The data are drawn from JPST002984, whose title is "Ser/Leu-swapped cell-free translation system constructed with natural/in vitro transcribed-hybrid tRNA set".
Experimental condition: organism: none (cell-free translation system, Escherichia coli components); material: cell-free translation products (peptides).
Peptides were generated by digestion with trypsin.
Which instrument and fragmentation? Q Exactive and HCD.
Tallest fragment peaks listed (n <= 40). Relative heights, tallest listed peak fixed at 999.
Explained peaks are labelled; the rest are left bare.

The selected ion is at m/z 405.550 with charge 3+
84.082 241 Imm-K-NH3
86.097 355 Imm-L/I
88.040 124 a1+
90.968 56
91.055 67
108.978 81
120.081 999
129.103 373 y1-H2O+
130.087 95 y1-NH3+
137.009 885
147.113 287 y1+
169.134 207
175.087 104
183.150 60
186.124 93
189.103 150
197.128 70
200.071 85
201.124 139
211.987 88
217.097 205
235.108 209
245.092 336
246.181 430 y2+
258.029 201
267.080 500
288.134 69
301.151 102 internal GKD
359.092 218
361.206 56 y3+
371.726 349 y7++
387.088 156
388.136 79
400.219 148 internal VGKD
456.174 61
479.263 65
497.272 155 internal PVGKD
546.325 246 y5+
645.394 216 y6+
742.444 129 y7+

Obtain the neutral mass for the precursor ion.
1213.628 Da, where the mass equals 3 times (m/z − 1.00728).

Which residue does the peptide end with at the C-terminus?
Lysine, i.e. K.

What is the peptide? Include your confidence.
{"DEDLPVGKDVK": "fairly confident, 90%"}

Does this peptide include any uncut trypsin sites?
1, after K8.

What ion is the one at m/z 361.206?
The m/z 361.206 peak is y3+, meaning the last 3 residues (DVK), charge 1+.

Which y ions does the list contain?
y1, y2, y3, y5, y6 and y7.